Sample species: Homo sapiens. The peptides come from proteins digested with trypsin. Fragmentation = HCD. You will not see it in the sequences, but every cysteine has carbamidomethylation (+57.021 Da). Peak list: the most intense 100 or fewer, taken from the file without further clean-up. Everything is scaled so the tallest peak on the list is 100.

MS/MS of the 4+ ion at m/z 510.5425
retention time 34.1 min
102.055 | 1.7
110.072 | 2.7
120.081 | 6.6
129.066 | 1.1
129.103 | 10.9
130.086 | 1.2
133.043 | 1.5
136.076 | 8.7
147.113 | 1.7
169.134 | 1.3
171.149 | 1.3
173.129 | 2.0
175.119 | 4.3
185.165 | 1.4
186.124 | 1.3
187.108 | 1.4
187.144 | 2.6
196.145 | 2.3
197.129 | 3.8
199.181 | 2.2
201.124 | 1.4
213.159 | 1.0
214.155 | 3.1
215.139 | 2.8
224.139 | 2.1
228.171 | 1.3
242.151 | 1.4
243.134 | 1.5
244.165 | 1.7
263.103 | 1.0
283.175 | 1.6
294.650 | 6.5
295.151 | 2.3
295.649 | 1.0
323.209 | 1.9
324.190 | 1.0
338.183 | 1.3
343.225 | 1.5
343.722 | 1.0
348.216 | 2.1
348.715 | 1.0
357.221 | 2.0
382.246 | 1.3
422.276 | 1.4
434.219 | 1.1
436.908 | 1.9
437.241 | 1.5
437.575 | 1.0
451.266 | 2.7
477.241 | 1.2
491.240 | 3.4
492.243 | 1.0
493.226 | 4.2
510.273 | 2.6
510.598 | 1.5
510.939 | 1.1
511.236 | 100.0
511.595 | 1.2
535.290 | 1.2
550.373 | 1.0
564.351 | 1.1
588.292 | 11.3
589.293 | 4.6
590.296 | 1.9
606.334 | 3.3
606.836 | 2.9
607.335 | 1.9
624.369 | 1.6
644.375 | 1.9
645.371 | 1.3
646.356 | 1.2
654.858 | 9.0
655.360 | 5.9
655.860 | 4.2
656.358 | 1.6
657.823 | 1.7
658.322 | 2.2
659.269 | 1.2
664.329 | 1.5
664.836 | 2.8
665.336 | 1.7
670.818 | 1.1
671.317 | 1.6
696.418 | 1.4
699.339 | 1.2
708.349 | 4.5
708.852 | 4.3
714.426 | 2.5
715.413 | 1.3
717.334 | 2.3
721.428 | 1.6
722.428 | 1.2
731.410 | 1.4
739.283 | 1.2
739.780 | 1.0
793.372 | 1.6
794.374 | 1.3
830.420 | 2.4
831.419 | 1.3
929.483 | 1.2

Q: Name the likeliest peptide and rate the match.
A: QIVVKYPPGKVIEPGCVR (prob. 0.99)

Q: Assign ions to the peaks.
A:
102.055	immonium E
133.043	immonium C(cam)
136.076	immonium Y
175.119	y1
214.155	a2
224.139	b2-H2O
242.151	b2
283.175	int PGK
294.650	y5 2+
295.151	y5 2+ iso1
323.209	b3-H2O
324.190	b3-NH3
357.221	b6-H2O 2+
382.246	int PGKV
422.276	b4-H2O
434.219	y3
436.908	y12 3+
437.241	y12 3+ iso1
437.575	y12 3+ iso2
491.240	y4
492.243	y4 iso1
550.373	b5-H2O
588.292	y5
589.293	y5 iso1
590.296	y5 iso2
606.334	y11 2+
606.836	y11 2+ iso1
607.335	y11 2+ iso2
624.369	int PGKVIE
654.858	y12 2+
655.360	y12 2+ iso1
655.860	y12 2+ iso2
656.358	y12 2+ iso3
717.334	y6
830.420	y7
831.419	y7 iso1
929.483	y8

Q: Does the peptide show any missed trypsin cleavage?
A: It contains 2, located after K5 and K10.

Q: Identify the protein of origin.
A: DnaJ homolog subfamily A member 2 (DNAJA2, O60884), residues 293 to 310.

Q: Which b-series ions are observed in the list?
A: b2.